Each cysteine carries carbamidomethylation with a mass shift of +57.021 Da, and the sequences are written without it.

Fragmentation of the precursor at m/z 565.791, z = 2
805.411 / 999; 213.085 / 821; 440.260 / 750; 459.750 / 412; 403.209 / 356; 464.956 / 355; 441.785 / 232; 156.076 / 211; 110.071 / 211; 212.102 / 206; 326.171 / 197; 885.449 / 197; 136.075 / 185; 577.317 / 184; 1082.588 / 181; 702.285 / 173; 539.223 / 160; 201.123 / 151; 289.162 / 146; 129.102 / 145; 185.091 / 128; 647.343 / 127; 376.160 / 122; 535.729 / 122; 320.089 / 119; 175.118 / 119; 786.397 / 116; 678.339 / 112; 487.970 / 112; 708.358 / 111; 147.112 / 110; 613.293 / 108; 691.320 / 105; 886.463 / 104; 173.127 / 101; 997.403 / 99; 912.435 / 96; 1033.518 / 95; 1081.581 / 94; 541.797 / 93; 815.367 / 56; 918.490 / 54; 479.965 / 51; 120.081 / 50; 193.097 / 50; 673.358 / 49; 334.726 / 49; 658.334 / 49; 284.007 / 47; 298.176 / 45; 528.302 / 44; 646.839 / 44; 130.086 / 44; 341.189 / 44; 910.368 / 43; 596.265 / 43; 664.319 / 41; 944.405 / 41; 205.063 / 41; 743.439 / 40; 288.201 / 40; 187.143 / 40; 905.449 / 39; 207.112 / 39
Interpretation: PDLPMHPAPR
Conf.: firm
Formula: C50H79N15O13S
Theoretical neutral mass: 1129.5702 Da
Share of listed intensity explained: 50%
From protein: Ubiquitin carboxyl-terminal hydrolase 25 (USP25, Q9UHP3)
Residues: 529-538
Order not fixed by the main ion series: P7-P9
Peak annotations: y1 +R at 175.118 | y4 +PAP at 440.260 | y5 +H at 577.317 | y5++ at 289.162 | y6 +M at 708.358 | y7 +P at 805.411 | y7++ at 403.209 | y8 +L at 918.490 | y8++ at 459.750 | y9 +D at 1033.518 | b2 +PD at 213.085 | b3 +L at 326.171 | b6 +PMH at 691.320 | a2 at 185.091 | a3 at 298.176 | Imm-H at 110.071

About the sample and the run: This sample is of Homo sapiens origin. Fragmentation mode: HCD.